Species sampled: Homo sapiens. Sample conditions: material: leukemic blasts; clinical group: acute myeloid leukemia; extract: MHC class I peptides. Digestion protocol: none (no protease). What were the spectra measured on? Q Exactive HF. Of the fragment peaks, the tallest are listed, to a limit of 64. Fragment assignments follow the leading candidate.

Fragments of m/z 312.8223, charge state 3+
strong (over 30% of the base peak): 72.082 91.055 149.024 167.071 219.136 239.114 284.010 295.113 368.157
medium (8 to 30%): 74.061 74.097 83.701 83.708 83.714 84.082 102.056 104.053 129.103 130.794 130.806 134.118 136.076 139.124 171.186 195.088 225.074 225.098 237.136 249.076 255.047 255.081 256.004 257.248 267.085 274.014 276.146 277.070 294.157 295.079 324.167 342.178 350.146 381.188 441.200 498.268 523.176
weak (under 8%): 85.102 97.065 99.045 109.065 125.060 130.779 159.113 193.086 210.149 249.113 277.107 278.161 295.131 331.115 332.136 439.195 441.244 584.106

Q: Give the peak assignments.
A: y3 342.178 | y4 441.244 | y5 498.268 | b2 239.114 | b3 368.157 | b4 439.195 | y3-H2O 324.167 | b3-H2O 350.146 | a1 74.061 | GVH internal 294.157 | GVHS internal 381.188 | V immonium 72.082 | E immonium 102.056

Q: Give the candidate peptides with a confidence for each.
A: {"THEAGVHSV": 0.99}

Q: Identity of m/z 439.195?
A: The annotation at m/z 439.195 is b4, which stands for the first 4 residues (THEA), charge 1+.

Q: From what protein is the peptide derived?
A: Nuclear pore complex protein Nup88 (NUP88, Q99567), residues 408 to 416.

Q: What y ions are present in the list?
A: y3, y4 and y5.